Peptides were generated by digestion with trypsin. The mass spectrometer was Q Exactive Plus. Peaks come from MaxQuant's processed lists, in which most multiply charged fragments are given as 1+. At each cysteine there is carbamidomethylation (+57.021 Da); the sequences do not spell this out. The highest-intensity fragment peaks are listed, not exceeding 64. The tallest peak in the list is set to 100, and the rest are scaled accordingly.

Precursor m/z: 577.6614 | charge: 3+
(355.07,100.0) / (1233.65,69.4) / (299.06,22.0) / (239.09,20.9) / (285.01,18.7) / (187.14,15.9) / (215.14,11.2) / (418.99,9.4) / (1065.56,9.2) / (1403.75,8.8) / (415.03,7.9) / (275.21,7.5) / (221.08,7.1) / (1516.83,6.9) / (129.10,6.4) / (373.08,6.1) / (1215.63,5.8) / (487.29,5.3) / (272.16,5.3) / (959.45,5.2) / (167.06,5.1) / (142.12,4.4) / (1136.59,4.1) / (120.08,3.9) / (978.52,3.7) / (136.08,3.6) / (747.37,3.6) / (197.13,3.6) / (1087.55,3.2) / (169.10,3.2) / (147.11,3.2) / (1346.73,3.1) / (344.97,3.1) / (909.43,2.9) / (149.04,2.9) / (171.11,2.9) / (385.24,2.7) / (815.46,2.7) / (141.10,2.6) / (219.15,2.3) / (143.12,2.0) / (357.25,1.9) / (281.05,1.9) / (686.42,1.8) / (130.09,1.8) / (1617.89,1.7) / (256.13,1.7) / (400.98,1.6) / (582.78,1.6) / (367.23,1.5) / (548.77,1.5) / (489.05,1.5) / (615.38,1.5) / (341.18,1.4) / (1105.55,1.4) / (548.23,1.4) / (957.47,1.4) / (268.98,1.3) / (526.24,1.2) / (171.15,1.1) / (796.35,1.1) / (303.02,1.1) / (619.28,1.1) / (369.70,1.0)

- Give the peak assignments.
  147.11 -> y1, 275.21 -> y2, 487.29 -> y4, 615.38 -> y5, 686.42 -> y6, 815.46 -> y7, 978.52 -> y8, 1065.56 -> y9, 1136.59 -> y10, 1233.65 -> y11, 1346.73 -> y12, 1403.75 -> y13, 1516.83 -> y14, 1617.89 -> y15, 215.14 -> b2, 385.24 -> b4, 129.10 -> y1-H2O, 130.09 -> y1-NH3, 1215.63 -> y11-H2O, 197.13 -> b2-H2O, 367.23 -> b4-H2O, 187.14 -> a2, 357.25 -> a4, 256.13 -> int PAS, 272.16 -> int TIG, 341.18 -> int KPD, 548.23 -> int PASYE, 619.28 -> int PASYEA, 136.08 -> imm. Y

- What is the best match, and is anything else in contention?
    ITIGLPASYEAKPDKK, probability 99%

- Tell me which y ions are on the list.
  y1, y2, y4, y5, y6, y7, y8, y9, y10, y11, y12, y13, y14 and y15.